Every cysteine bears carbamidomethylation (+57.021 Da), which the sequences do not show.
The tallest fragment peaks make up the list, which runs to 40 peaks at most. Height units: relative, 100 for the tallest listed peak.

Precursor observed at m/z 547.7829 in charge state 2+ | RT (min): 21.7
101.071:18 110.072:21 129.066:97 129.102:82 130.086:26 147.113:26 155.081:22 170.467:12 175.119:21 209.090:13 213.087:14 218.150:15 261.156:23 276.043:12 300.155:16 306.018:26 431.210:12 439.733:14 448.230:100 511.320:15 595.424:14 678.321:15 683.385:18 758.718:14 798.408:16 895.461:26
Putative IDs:
- GAAPDSHQLAK	99%
Modified residues: none
Elemental formula: C46H75N15O16
Precursor mass error: -0.3 ppm
Backbone bonds with an ion: 6 of 10
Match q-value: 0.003
Species: Homo sapiens
Neutral mass: 1093.551 Da
Residues whose order the peaks leave open: G1-A2, S6-L9
Fragment ions: 147.11 = y1, 218.15 = y2, 683.39 = y6, 798.41 = y7, 895.46 = y8, 448.23 = y8^2, 129.07 = b2, 129.10 = y1-18, 130.09 = y1-17, 101.07 = a2, 213.09 = int. PD, 678.32 = int. PDSHQL, 110.07 = H immonium

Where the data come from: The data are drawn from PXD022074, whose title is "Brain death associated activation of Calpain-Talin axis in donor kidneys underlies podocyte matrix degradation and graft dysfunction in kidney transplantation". Biological source: Homo sapiens. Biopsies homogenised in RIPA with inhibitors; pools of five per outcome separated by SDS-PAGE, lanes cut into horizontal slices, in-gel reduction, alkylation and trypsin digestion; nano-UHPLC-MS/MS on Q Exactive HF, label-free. Sample details: run type: fraction series; material: kidney cortex biopsy, pooled; fraction: gel slice 07. Protease: trypsin. Spectrometer: Q Exactive HF.